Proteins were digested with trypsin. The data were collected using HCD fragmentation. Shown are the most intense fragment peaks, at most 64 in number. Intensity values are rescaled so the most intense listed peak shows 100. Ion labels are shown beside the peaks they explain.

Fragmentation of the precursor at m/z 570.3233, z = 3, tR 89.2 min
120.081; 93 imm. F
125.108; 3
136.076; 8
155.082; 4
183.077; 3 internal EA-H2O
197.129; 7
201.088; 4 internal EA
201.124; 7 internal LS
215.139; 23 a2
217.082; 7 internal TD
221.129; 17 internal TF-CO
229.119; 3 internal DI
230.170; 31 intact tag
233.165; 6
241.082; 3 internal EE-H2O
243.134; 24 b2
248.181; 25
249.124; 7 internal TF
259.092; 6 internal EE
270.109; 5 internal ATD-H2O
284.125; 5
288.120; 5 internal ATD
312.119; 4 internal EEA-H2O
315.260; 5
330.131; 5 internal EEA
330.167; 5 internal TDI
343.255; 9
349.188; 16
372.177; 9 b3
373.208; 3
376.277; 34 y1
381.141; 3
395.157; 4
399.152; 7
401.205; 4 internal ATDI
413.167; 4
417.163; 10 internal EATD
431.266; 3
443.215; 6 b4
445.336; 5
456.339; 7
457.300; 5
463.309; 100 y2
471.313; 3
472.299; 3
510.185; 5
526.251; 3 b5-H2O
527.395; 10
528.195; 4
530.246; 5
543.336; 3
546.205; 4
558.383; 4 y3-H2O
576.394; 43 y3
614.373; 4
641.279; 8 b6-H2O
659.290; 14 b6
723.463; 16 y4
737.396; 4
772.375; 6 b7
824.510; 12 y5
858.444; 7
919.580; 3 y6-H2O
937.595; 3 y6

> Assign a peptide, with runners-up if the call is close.
IEEATDILTFLSK(tmt)
Match probability: 99%

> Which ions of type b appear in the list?
b2, b3, b4, b6 and b7.

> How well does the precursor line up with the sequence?
Since the calculated m/z is 570.3239, the error works out to -1.0 ppm.

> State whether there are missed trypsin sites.
No.